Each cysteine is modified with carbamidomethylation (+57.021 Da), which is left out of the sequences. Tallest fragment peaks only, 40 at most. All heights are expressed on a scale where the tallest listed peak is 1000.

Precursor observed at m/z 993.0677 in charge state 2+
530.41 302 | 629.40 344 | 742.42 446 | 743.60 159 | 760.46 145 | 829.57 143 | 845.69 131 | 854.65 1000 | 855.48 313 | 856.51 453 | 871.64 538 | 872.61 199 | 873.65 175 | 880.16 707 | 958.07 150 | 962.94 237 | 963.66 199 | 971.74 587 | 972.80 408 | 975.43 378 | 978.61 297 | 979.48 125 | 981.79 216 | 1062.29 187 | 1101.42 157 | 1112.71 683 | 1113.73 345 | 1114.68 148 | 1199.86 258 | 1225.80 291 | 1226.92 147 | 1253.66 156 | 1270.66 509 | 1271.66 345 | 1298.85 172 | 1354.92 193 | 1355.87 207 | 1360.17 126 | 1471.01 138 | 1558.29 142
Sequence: IITTSDEILQELVNLKR
Confidence: confident, 99%
Elemental formula: C87H153N23O29; Precursor error: +0.2 ppm; Share of listed intensity explained: 38%; Backbone bonds with an ion: 8 of 16; Protein: Flagellar basal-body rod protein FlgG (flgG, P23446); Location: 248-264; Protein's organism: Bacillus subtilis
Identified fragments:
- 530.41: y4
- 629.40: y5
- 871.64: y7
- 1112.71: y9
- 1225.80: y10
- 1354.92: y11
- 829.57: y14^2
- 880.16: y15^2
- 760.46: b7
- 742.42: b7-H2O or y6
- 872.61: y7 isotope
- 1113.73: y9 isotope
- 1226.92: y10 isotope

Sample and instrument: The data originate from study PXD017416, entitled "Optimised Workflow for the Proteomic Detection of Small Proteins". The biological material was derived from Bacillus subtilis subsp. subtilis str. 168. Conditions of this sample: strain: 168 trp+; material: cells; extract: Lys-C digest; method: LTQ Orbitrap Elite, CID. Peptides were fragmented with CID. Low-resolution MS/MS; allow 0.5 m/z on fragment masses.